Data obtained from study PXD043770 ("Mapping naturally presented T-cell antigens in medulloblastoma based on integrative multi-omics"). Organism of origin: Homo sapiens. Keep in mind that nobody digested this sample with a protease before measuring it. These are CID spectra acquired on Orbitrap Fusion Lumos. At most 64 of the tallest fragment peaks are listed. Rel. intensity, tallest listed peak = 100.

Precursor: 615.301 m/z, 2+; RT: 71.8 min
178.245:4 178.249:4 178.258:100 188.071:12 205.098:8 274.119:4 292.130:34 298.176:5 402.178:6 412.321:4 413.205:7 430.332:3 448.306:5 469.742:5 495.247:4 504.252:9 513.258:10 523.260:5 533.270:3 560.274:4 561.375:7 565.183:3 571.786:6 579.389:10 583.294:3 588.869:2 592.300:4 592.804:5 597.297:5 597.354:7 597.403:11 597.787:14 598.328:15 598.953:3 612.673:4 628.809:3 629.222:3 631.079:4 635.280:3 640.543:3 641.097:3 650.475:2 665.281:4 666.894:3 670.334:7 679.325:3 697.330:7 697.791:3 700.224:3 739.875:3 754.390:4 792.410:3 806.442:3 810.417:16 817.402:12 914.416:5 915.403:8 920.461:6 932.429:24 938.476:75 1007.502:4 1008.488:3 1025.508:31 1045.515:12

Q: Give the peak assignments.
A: 205.098 (y1 +W), 292.130 (y2 +S), 533.270 (y4 +LQ), 670.334 (y5 +H), 817.402 (y6 +F), 932.429 (y7 +D), 1045.515 (y8 +I), 523.260 (y8^2), 571.786 (y9^2 +P), 298.176 (b3 +SPI), 413.205 (b4 +D), 560.274 (b5 +F), 697.330 (b6 +H), 810.417 (b7 +L), 938.476 (b8 +Q), 469.742 (b8^2), 1025.508 (b9 +S), 513.258 (b9^2), 274.119 (y2-18), 402.178 (y3-18), 914.416 (y7-18), 915.403 (y7-17), 679.325 (b6-18), 792.410 (b7-18), 920.461 (b8-18), 1007.502 (b9-18), 1008.488 (b9-17), 504.252 (b9-18^2)

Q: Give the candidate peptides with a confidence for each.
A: SPIDFHLQSW (99%)

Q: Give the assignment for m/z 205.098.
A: mz=205.098; ion=y1; description=the last residue (W), charge 1+

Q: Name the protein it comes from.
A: Centrosomal protein of 192 kDa (CEP192, Q8TEP8), residues 157 to 166.

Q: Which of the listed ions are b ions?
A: b3, b4, b5, b6, b7, b8 and b9.